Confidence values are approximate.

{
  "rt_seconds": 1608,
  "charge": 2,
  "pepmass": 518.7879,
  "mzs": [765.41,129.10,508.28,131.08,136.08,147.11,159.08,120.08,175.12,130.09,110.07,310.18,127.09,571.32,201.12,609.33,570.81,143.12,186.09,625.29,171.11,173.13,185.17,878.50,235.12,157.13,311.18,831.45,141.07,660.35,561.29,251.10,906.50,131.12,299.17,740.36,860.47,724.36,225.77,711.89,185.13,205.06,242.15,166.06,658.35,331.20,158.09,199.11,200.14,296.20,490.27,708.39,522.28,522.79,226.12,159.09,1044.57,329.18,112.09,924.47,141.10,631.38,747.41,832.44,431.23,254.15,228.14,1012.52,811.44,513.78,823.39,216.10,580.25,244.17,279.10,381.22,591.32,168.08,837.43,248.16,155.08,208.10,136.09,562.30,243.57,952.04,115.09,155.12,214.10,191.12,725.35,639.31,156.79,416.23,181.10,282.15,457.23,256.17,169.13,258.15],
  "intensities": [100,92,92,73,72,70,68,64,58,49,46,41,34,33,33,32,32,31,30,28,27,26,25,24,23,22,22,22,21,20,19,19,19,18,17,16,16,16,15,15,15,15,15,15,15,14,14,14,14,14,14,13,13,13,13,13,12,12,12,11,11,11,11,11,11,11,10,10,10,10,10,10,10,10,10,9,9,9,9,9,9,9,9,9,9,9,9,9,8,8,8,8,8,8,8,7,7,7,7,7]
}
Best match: SALGVTPTYK
Match probability: 0.99
PTMs: none | Calculated mass: 1035.5601 Da | Error: +1.1 ppm | Share of listed intensity explained: 39% | Bonds covered: 7 of 9 | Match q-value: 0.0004 | Precursor neutral mass: 1035.561 Da
Marked peaks:
  765.41 y7
  129.10 y1-H2O
  508.28 y4
  131.08 a2
  136.08 Imm-Y
  147.11 y1
  159.08 b2
  130.09 y1-NH3
  310.18 y2
  609.33 y5
  878.50 y8
  141.07 b2-H2O
  242.15 int(ALG)
  490.27 y4-H2O
  708.39 y6
  329.18 b4
  747.41 y7-H2O
  254.15 b3-H2O
  244.17 a3
  591.32 y5-H2O

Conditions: Species sampled: Triticum aestivum. Experimental condition: material: protoplasts; genotype: transient expression of TaSGT1-GFP; treatment: bait TaSGT1-GFP; time: 16 h after transfection; extract: immunoprecipitation eluate. Proteins were subjected to digestion with trypsin. Method used for fragmentation: HCD.